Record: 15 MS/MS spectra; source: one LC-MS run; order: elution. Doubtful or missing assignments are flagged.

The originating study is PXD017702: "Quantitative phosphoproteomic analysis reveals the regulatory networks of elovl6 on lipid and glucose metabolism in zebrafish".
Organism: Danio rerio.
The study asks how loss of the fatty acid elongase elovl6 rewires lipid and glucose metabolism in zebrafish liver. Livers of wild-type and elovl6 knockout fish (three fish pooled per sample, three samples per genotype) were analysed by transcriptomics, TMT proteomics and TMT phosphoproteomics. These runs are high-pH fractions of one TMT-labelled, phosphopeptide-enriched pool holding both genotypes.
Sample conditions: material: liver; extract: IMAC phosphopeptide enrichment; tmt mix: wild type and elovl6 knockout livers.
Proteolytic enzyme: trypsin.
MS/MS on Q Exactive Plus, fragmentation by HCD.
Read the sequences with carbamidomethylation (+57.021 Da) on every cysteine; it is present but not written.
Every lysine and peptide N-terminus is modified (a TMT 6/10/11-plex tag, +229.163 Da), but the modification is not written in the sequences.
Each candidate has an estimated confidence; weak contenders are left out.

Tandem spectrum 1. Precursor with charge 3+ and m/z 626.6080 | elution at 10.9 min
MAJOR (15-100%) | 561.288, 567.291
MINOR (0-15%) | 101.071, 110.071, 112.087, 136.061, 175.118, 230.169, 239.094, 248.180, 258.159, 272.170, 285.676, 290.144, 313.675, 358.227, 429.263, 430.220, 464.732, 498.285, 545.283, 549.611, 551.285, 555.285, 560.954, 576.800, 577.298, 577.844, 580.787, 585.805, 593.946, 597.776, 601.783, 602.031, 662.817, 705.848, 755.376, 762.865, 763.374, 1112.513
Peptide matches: {"QAS(ph)QQS(ph)SSDAARPR": "fairly confident", "QAS(ph)QQSS(ph)SDAARPR": "doubtful"}
Theoretical neutral mass: 1876.8033 Da
Interpreted peaks (first sequence): {"imm(Q)": 101.071, "imm(R-NH3)": 112.087, "y_1": 175.118, "intact tag": 230.169, "y_2": 272.170, "y_5++": 285.676, "b_1": 358.227, "b_2": 429.263, "y_8++": 430.220, "y_9-H3PO4++": 464.732, "b_3-H3PO4": 498.285, "p-H3PO4+++": 593.946, "y_7-NH3": 755.376}

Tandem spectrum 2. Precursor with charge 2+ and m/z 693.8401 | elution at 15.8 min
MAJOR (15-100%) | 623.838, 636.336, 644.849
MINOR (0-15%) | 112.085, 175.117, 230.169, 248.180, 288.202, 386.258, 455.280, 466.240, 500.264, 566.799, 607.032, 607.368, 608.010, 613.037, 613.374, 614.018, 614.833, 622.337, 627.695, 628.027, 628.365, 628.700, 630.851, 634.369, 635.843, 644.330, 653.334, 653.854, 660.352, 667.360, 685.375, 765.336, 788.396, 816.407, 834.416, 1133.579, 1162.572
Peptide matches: {"GVS(ph)PDRQYR": "confident"}
Theoretical neutral mass: 1385.6656 Da
Interpreted peaks: {"imm(R-NH3)": 112.085, "y_1": 175.117, "intact tag": 230.169, "b_2": 386.258, "b_3-H3PO4": 455.280, "y_3": 466.240, "y_4": 622.337, "p-H3PO4++": 644.849, "b_5-H3PO4": 667.360, "b_5": 765.336, "y_6-H2O": 816.407, "y_6": 834.416}

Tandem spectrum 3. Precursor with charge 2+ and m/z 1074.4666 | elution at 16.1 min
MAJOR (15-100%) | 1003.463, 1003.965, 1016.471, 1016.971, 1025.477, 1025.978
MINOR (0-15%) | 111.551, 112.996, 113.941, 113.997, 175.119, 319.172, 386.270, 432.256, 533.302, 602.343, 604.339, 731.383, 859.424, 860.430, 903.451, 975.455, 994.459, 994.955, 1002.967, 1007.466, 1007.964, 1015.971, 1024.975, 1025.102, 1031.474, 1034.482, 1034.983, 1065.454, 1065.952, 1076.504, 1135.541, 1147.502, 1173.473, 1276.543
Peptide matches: {"RSEEEDGDETS(ph)ATLGSR": "leaning", "RSEEEDGDET(ph)SATLGSR": "doubtful"}
Interpreted peaks (first sequence): {"y_1": 175.119, "y_3": 319.172, "b_1": 386.270, "y_4": 432.256, "y_5": 533.302, "b_3": 602.343, "y_6": 604.339, "b_4": 731.383, "b_5": 860.430, "y_9-H3PO4": 903.451, "b_6": 975.455, "p-H3PO4++": 1025.477, "p-H3PO4++ 13C": 1025.978, "p-H2O++": 1065.454, "p-NH3++": 1065.952, "b_8": 1147.502, "y_11": 1173.473, "b_9": 1276.543}

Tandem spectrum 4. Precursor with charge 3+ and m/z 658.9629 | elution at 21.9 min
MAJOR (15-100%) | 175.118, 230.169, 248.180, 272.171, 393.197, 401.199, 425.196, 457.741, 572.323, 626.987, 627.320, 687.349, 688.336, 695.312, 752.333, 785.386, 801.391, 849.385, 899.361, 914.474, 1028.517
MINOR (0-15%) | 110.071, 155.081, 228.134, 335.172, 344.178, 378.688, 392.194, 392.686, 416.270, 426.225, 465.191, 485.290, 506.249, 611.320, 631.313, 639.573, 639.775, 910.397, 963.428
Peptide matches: {"SVS(ph)SDNLNPGGQSM(ox)TR": "leaning", "SVSS(ph)DNLNPGGQSM(ox)TR": "doubtful"}
Interpreted peaks (first sequence): {"internal PG": 155.081, "y_1": 175.118, "internal NL": 228.134, "intact tag": 230.169, "y_8-CH4SO++": 393.197, "b_2": 416.270, "y_8++": 425.196, "b_3-H3PO4": 485.290, "b_4-H3PO4": 572.323, "y_6-CH4SO": 631.313, "b_5-H3PO4": 687.349, "y_7-CH4SO": 688.336, "y_6": 695.312, "y_7": 752.333, "y_8-CH4SO": 785.386, "b_6-H3PO4": 801.391, "y_8": 849.385, "b_6": 899.361, "b_7-H3PO4": 914.474, "y_9": 963.428, "b_8-H3PO4": 1028.517}

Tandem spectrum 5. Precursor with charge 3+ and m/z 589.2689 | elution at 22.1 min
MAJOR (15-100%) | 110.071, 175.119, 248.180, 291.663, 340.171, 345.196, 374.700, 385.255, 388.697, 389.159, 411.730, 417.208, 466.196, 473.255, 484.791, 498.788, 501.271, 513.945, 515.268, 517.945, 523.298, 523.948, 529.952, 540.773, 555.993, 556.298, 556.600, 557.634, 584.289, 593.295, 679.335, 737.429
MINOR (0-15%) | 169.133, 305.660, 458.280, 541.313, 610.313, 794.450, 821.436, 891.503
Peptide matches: {"DAGHS(ph)PGPVSS(ph)PLR": "fairly confident", "DAGHS(ph)PGPVS(ph)SPLR": "doubtful"}
Theoretical neutral mass: 1764.7800 Da
Interpreted peaks (first sequence): {"imm(H)": 110.071, "y_1": 175.119, "b_4++": 305.660, "b_5-H3PO4++": 340.171, "b_1": 345.196, "y_3": 385.255, "b_6-H3PO4++": 388.697, "b_5++": 389.159, "b_7-H3PO4++": 417.208, "b_7++": 466.196, "b_3": 473.255, "b_9-H3PO4++": 515.268, "y_5-H3PO4": 541.313, "b_4": 610.313, "b_5-H3PO4": 679.335, "y_7-H3PO4": 737.429, "y_8-H3PO4": 794.450, "y_9-H3PO4": 891.503}

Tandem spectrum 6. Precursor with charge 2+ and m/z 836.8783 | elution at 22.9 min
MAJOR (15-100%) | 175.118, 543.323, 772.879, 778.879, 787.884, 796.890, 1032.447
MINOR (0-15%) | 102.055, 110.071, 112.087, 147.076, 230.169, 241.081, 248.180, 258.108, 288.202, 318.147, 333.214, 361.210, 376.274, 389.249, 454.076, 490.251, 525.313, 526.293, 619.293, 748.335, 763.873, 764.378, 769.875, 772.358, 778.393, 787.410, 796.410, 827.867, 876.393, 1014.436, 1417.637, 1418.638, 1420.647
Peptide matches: {"MEEEQSS(ph)PGTLR": "fairly confident", "MEEEQS(ph)SPGTLR": "doubtful"}
Theoretical neutral mass: 1671.7378 Da
Interpreted peaks (first sequence): {"imm(E)": 102.055, "imm(R-NH3)": 112.087, "y_1": 175.118, "intact tag": 230.169, "internal EQ": 258.108, "y_2": 288.202, "a_1": 333.214, "b_1": 361.210, "y_3": 389.249, "b_2": 490.251, "y_5-H2O": 525.313, "y_5-NH3": 526.293, "y_5": 543.323, "b_3": 619.293, "b_4": 748.335, "p-H3PO4++": 787.884, "p-H2O++": 827.867, "b_5": 876.393, "b_7-H3PO4": 1032.447}

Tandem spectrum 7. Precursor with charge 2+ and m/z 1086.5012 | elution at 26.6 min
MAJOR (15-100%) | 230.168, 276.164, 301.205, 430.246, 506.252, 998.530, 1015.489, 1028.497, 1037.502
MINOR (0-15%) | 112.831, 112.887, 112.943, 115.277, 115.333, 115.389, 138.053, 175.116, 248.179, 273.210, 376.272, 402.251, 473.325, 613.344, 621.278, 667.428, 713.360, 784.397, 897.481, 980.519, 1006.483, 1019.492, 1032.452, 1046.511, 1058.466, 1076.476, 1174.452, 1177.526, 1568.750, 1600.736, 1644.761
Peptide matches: {"AEPGEALTPTSTS(ph)DTETR": "tentative", "AEPGEALTPTS(ph)TSDTETR": "doubtful", "AEPGEALTPT(ph)STSDTETR": "doubtful", "AEPGEALTPTST(ph)SDTETR": "doubtful"}
Interpreted peaks (first sequence): {"y_1": 175.116, "intact tag": 230.168, "a_1": 273.210, "y_2": 276.164, "b_1": 301.205, "a_2": 402.251, "b_2": 430.246, "y_4": 506.252, "y_5": 621.278, "b_5": 713.360, "b_6": 784.397, "b_7": 897.481, "b_8-H2O": 980.519, "b_8": 998.530, "p-H3PO4++": 1037.502, "y_10-H3PO4": 1076.476, "y_10": 1174.452, "y_11-H3PO4": 1177.526, "b_14-H3PO4": 1568.750, "y_16-H3PO4": 1644.761}

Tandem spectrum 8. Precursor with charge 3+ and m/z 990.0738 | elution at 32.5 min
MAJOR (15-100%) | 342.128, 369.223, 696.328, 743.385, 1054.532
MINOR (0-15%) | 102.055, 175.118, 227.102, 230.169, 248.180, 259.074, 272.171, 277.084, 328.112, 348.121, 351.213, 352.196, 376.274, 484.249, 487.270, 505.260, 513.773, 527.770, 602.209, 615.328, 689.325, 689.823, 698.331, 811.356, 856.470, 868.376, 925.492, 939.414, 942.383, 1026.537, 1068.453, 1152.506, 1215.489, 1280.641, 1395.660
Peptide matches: {"AGEQQLS(ph)EPEDMEM(ox)EAGDPDDPPR": "fairly confident"}
Theoretical neutral mass: 2967.1990 Da
Interpreted peaks: {"imm(E)": 102.055, "y_1": 175.118, "internal EP": 227.102, "intact tag": 230.169, "internal EM(ox)-H2O": 259.074, "y_2": 272.171, "internal EM(ox)": 277.084, "internal DPD": 328.112, "internal PED": 342.128, "internal M(ox)EA": 348.121, "y_3-H2O": 351.213, "y_3-NH3": 352.196, "y_3": 369.223, "y_4": 484.249, "b_3": 487.270, "internal PEDME": 602.209, "b_4": 615.328, "y_6": 696.328, "b_5": 743.385, "y_7": 811.356, "b_6": 856.470, "y_8": 868.376, "b_7-H3PO4": 925.492, "y_9": 939.414, "b_8-H3PO4": 1054.532, "y_10": 1068.453, "b_8": 1152.506, "y_11": 1215.489, "b_11-H3PO4": 1395.660}

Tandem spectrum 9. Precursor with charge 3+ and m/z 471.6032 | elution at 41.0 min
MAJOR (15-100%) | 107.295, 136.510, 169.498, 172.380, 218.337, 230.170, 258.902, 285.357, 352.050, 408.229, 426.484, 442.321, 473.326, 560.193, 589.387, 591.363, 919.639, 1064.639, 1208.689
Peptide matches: {"VLFPSS(ph)PK": "leaning", "VLFPS(ph)SPK": "doubtful"}
Interpreted peaks (first sequence): {"intact tag": 230.170, "b_2": 442.321, "y_2": 473.326, "b_3": 589.387}

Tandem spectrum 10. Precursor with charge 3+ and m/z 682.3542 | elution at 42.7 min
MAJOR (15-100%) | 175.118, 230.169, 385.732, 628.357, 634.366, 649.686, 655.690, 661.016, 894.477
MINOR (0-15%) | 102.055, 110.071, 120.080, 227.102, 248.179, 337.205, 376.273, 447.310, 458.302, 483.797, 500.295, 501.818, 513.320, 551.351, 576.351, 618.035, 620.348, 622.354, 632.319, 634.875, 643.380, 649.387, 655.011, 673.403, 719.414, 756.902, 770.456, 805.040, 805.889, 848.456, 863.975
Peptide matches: {"M(ox)S(ph)LPLSRSEVFGQLR": "doubtful", "M(ox)SLPLSRS(ph)EVFGQLR": "doubtful", "M(ox)SLPLS(ph)RSEVFGQLR": "doubtful"}
Interpreted peaks (first sequence): {"imm(E)": 102.055, "imm(F)": 120.080, "y_1": 175.118, "intact tag": 230.169, "y_5": 620.348, "p-H3PO4+++": 649.686, "p-CH4SO+++": 661.016, "y_6": 719.414, "y_7": 848.456}

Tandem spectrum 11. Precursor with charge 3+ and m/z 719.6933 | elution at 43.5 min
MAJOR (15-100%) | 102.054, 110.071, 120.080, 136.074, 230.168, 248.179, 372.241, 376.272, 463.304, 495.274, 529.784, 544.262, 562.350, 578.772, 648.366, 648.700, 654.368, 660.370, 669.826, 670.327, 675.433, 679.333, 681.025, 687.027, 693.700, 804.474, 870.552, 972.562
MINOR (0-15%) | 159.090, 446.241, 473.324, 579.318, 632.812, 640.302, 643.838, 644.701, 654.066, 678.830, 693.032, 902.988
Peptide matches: {"KSS(ph)MDS(ph)VELWK": "leaning", "KS(ph)SMDS(ph)VELWK": "doubtful"}
Interpreted peaks (first sequence): {"imm(E)": 102.054, "imm(W)": 159.090, "intact tag": 230.168, "b_3-H3PO4++": 372.241, "y_1": 376.272, "b_5-H3PO4++": 495.274, "b_5++": 544.262, "y_2": 562.350, "b_6-H3PO4++": 578.772, "y_3": 675.433, "p-H3PO4+++": 687.027, "y_4": 804.474, "y_6-H3PO4": 972.562}

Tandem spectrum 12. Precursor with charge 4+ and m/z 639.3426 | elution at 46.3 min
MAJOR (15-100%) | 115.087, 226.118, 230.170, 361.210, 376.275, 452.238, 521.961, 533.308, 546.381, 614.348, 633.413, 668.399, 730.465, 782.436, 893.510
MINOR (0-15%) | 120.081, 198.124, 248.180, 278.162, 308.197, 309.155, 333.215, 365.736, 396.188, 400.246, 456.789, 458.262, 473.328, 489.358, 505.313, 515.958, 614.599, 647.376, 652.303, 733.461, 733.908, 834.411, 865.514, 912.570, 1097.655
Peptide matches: {"MPPLPQPPNSAGQIS(ph)PSGLK": "confident"}
Theoretical neutral mass: 2553.3432 Da
Interpreted peaks: {"internal PQ-CO": 198.124, "internal PQ": 226.118, "intact tag": 230.170, "internal PPL": 308.197, "internal PPN": 309.155, "a_1": 333.215, "b_1": 361.210, "y_5++": 365.736, "y_1": 376.275, "internal PPNS": 396.188, "y_6-H3PO4++": 400.246, "y_7-H3PO4++": 456.789, "b_2": 458.262, "y_2": 489.358, "internal PPLPQ": 533.308, "y_3": 546.381, "y_4": 633.413, "b_4": 668.399, "y_5": 730.465, "y_13-H3PO4++": 733.908, "y_14-H3PO4++": 782.436, "a_6": 865.514, "b_6": 893.510, "y_7-H3PO4": 912.570, "y_9-H3PO4": 1097.655}

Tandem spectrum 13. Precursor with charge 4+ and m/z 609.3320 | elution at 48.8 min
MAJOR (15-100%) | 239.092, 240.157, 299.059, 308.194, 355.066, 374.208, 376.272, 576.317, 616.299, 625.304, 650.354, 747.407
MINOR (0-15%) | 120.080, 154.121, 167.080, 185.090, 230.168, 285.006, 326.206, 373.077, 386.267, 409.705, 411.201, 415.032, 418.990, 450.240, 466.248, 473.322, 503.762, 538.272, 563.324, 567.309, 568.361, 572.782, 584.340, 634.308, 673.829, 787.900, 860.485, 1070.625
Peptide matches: {"RPS(ph)VSLGSSSPPLLPSLAGFR": "leaning", "RPSVS(ph)LGSSSPPLLPSLAGFR": "doubtful"}
Interpreted peaks (first sequence): {"imm(F)": 120.080, "internal SP-H2O": 167.080, "internal SP": 185.090, "intact tag": 230.168, "internal PPL": 308.194, "b_4-H3PO4++": 326.206, "y_7++": 374.208, "b_1": 386.267, "b_5-H2O++": 409.705, "y_4": 450.240, "b_6-H2O++": 466.248, "b_7++": 503.762, "b_8-H2O++": 538.272, "y_5": 563.324, "y_11++": 584.340, "b_10-H2O++": 625.304, "b_10++": 634.308, "y_6": 650.354, "b_11-H2O++": 673.829, "y_7": 747.407, "b_13++": 787.900, "y_8": 860.485, "y_10": 1070.625}

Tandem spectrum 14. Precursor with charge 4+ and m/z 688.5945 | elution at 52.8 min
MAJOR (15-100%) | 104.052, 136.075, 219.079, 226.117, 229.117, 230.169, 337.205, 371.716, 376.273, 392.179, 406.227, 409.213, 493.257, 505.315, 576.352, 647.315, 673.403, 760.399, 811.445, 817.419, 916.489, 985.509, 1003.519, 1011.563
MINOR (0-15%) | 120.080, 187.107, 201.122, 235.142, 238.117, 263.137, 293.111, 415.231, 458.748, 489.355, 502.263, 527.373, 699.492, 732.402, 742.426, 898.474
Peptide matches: {"SESGGLGVSMVEYVLSSS(ph)PAEK": "confident"}
Theoretical neutral mass: 2750.3491 Da
Interpreted peaks: {"imm(M)": 104.052, "imm(Y)": 136.075, "internal VS": 187.107, "internal LS": 201.122, "internal SM": 219.079, "internal VE": 229.117, "intact tag": 230.169, "internal YV-CO": 235.142, "internal YV": 263.137, "internal EY": 293.111, "y_4++": 337.205, "y_5-H3PO4++": 371.716, "y_1": 376.273, "internal VEY": 392.179, "y_6-H3PO4++": 415.231, "y_7-H3PO4++": 458.748, "y_2": 505.315, "y_3": 576.352, "b_5": 647.315, "y_4": 673.403, "a_6": 732.402, "y_5-H3PO4": 742.426, "b_6": 760.399, "b_7": 817.419, "b_8-H2O": 898.474, "b_8": 916.489, "b_9-H2O": 985.509, "b_9": 1003.519}

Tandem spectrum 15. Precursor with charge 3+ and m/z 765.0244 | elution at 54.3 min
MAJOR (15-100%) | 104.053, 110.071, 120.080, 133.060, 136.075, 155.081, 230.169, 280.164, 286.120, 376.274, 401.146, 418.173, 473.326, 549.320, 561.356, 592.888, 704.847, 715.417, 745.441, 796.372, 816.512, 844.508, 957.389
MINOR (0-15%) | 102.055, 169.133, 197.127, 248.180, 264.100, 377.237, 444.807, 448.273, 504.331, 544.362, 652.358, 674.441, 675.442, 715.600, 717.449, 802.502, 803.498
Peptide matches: {"FTAPVVPSS(ph)FNFGGSAPGMN": "doubtful", "FTAPVVPS(ph)SFNFGGSAPGMN": "doubtful", "FTAPVVPSSFNFGGS(ph)APGMN": "doubtful"}
Interpreted peaks (first sequence): {"imm(M)": 104.053, "imm(F)": 120.080, "y_1": 133.060, "internal PG": 155.081, "internal PV-CO": 169.133, "internal PV": 197.127, "intact tag": 230.169, "y_2": 264.100, "internal PGM": 286.120, "b_1": 377.237, "y_4-NH3": 401.146, "y_4": 418.173, "b_3": 549.320, "a_5": 717.449, "b_5": 745.441, "a_6": 816.512, "b_6": 844.508}